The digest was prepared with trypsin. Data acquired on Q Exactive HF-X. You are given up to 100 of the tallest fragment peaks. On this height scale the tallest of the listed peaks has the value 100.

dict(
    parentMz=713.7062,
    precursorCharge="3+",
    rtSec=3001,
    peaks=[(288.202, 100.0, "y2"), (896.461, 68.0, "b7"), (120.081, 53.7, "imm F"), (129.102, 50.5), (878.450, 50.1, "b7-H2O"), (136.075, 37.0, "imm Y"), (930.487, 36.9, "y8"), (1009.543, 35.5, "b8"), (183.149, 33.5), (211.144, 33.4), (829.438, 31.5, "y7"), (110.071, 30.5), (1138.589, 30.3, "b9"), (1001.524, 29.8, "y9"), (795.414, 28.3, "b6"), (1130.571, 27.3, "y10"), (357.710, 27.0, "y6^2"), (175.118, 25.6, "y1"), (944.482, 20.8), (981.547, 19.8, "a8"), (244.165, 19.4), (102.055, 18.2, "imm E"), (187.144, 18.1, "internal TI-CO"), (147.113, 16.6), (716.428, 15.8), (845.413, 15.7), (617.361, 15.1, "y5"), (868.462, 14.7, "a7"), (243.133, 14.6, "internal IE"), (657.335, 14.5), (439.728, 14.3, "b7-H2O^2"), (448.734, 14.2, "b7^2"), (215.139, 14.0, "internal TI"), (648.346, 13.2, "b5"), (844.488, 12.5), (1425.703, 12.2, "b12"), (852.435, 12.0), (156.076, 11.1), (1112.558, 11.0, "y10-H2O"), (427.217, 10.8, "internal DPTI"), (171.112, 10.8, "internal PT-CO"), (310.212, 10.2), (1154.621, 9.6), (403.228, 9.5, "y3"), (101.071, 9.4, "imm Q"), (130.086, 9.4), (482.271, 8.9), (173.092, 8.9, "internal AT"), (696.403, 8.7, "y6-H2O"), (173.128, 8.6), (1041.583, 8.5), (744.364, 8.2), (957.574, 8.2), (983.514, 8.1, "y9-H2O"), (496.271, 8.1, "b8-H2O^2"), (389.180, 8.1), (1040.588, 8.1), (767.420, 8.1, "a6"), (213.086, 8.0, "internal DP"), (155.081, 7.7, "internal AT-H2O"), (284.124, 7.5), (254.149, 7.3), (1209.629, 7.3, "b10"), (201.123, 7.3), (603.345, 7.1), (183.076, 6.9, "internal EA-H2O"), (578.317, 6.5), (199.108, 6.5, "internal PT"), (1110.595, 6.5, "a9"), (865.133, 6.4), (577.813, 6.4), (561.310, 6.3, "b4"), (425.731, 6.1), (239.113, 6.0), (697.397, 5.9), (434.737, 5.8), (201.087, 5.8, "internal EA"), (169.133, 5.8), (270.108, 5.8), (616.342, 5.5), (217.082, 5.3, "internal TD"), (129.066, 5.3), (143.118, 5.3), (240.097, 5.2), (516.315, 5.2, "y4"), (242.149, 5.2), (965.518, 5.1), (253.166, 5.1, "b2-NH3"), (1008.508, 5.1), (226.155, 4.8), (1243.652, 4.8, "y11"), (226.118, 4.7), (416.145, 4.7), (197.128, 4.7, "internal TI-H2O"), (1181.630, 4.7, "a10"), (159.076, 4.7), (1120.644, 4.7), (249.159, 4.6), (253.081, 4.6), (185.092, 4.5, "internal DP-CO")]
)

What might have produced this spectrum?
IRQYSFTIEATDPTIDLR
Estimated probability: 99%

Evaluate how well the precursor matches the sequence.
A theoretical m/z of 713.7075 puts the error at -1.9 ppm.